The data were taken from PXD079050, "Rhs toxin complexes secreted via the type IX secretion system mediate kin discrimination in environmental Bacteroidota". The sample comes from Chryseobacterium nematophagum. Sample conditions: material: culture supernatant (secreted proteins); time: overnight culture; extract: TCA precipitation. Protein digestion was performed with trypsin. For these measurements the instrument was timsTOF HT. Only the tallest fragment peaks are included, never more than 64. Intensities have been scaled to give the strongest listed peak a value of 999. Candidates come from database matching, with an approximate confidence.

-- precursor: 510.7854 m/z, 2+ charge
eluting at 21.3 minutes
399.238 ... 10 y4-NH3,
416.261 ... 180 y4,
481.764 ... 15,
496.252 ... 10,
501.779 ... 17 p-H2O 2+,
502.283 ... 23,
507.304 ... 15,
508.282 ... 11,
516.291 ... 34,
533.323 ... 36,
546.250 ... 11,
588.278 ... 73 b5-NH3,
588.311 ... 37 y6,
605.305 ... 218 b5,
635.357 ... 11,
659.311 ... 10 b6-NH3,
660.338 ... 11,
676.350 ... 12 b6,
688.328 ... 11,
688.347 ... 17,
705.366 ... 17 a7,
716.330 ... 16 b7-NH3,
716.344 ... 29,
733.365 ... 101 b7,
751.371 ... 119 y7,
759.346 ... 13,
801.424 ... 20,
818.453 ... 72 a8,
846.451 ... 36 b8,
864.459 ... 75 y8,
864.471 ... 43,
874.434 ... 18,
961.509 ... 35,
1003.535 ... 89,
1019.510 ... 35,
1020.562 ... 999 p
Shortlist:
1. RIYGDAGIR | 0.99
Modifications: none | Chemical formula: C44H73N15O13 | Calculated monoisotopic mass: 1019.5512 Da | Share of listed intensity explained: 80% | Bonds covered: 7 of 8 | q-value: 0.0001 | From protein: Phosphoribosylamine--glycine ligase (purD, A0A3M7LCL0) | Location: 171-179 | Species: Chryseobacterium nematophagum